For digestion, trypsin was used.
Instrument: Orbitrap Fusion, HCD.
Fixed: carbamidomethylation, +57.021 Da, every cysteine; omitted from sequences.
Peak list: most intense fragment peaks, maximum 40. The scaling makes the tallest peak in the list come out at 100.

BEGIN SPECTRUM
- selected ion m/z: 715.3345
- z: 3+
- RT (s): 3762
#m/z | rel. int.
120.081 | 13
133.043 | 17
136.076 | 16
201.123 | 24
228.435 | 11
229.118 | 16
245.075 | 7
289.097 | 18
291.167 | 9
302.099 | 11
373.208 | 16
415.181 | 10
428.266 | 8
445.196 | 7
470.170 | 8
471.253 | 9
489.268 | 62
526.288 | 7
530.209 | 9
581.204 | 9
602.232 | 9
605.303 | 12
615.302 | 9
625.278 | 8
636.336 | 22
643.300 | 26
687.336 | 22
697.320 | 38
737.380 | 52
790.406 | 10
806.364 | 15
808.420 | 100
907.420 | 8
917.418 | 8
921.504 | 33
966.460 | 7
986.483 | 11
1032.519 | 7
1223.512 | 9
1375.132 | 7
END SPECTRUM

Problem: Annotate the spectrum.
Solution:
m/z 291.17: y3 +GSK
m/z 489.27: y5 +PT
m/z 636.34: y6 +F
m/z 737.38: y7 +T
m/z 808.42: y8 +A
m/z 921.50: y9 +I
m/z 605.30: y11²⁺ +CQ
m/z 229.12: b2 +VE
m/z 530.21: b5 +DEG
m/z 643.30: b6 +I
m/z 806.36: b7 +Y
m/z 471.25: y5-H2O
m/z 790.41: y8-H2O
m/z 625.28: b6-H2O
m/z 201.12: a2
m/z 615.30: a6
m/z 245.08: internal ED
m/z 289.10: internal CQ
m/z 302.10: internal DEG
m/z 415.18: internal DEGI
m/z 581.20: internal YECQ
m/z 120.08: imm F
m/z 133.04: imm C(cam)
m/z 136.08: imm Y

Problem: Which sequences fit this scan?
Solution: VEDEGIYECQIATFPTGSK, probability 0.99

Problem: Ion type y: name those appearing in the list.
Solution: y3, y5, y6, y7, y8, y9 and y11.

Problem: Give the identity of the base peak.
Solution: m/z 808.420 is identified as y8, representing the last 8 residues (ATFPTGSK), charge 1+.

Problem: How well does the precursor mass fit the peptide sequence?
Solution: The m/z should be 715.3333 in theory, so the error is +1.7 ppm.